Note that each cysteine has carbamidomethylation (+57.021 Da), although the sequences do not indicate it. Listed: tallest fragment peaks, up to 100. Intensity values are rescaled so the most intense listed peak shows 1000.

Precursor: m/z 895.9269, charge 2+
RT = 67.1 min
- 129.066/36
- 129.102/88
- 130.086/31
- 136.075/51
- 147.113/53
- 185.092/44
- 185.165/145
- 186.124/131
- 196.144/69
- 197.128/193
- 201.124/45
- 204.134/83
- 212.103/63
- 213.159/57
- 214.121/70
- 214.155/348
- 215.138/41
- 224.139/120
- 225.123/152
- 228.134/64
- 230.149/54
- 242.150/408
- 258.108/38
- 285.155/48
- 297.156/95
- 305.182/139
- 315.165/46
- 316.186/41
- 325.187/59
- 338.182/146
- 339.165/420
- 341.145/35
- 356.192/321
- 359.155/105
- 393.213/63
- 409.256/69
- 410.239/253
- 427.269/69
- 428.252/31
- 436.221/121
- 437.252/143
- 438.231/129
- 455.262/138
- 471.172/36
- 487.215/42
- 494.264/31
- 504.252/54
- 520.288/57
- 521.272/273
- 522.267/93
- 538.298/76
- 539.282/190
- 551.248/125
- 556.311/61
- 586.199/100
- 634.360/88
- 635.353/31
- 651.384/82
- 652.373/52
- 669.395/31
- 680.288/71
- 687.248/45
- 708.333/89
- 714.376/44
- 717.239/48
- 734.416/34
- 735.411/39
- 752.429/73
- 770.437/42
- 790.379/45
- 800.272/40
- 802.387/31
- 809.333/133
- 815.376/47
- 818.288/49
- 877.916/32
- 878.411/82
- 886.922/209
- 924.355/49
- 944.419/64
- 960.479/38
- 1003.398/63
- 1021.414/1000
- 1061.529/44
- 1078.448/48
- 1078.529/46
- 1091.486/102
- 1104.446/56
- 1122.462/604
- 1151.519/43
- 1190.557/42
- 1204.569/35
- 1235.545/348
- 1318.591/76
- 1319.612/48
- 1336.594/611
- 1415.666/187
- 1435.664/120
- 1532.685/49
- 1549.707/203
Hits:
  QLNVTLTPDEEDMTGK [99%]
Modifications: none; Chemical formula: C74H123N19O30S; Calculated monoisotopic mass: 1789.8404 Da; Error: -0.6 ppm; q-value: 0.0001; Source protein: Elongation factor 2 (GL50803_0017570, A8BU59); Order not fixed by the main ion series: Q1-L2
Fragment matches: y1 147.113 | y2 204.134 | y3 305.182 | y4 436.221 | y5 551.248 | y6 680.288 | y7 809.333 | y8 924.355 | y9 1021.414 | y10 1122.462 | y11 1235.545 | y12 1336.594 | y13 1435.664 | y14 1549.707 | b2 242.150 | b3 356.192 | b4 455.262 | b5 556.311 | b6 669.395 | b7 770.437 | y1-H2O 129.102 | y1-NH3 130.086 | y2-H2O 186.124 | y9-H2O 1003.398 | y10-H2O 1104.446 | y12-H2O 1318.591 | y14-NH3 1532.685 | b2-H2O 224.139 | b2-NH3 225.123 | b3-H2O 338.182 | b3-NH3 339.165 | b4-H2O 437.252 | b4-NH3 438.231 | b5-H2O 538.298 | b5-NH3 539.282 | b6-H2O 651.384 | b7-H2O 752.429 | a2 214.155 | a4 427.269 | prec-H2O^2 886.922 | int. TL-H2O 197.128 | int. VT 201.124 | int. NV 214.121 | int. TL 215.138 | int. LN 228.134 | int. NVT-H2O 297.156 | int. NVT 315.165 | int. TLT 316.186 | int. LNVT 428.252 | int. PDEE 471.172 | int. PDEED 586.199 | int. PDEEDM 717.239

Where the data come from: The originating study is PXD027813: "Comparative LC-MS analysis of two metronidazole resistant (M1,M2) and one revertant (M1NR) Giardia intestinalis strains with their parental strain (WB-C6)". This sample is of Giardia lamblia ATCC 50803 origin. Sample conditions: material: trophozoite cells; medium: TYI-S-33; strain: WB-C6; genotype: parental, metronidazole sensitive. Protein cleavage by trypsin. Data were collected with HCD fragmentation on Q Exactive Plus.